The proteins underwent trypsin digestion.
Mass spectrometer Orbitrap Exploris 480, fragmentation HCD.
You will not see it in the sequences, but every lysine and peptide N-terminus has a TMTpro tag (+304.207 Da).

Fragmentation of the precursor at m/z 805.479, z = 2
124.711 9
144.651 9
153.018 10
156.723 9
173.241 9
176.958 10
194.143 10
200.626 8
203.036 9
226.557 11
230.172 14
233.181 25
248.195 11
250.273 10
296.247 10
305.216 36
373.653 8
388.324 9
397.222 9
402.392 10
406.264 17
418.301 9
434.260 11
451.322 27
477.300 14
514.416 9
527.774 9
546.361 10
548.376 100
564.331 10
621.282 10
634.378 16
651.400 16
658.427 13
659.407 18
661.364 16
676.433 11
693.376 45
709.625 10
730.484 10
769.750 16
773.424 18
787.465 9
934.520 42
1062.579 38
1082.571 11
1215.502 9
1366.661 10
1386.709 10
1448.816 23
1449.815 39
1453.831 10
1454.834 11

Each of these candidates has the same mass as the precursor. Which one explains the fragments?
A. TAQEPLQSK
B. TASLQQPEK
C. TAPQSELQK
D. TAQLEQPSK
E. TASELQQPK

It's E: TASELQQPK.

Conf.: 99%
Assignments: 451.322 [y1]; 548.376 [y2]; 676.433 [y3]; 406.264 [b1]; 477.300 [b2]; 564.331 [b3]; 693.376 [b4]; 934.520 [b6]; 1062.579 [b7]; 658.427 [y3-H2O]; 659.407 [y3-NH3]; 787.465 [y4-NH3]; 305.216 [intact tag]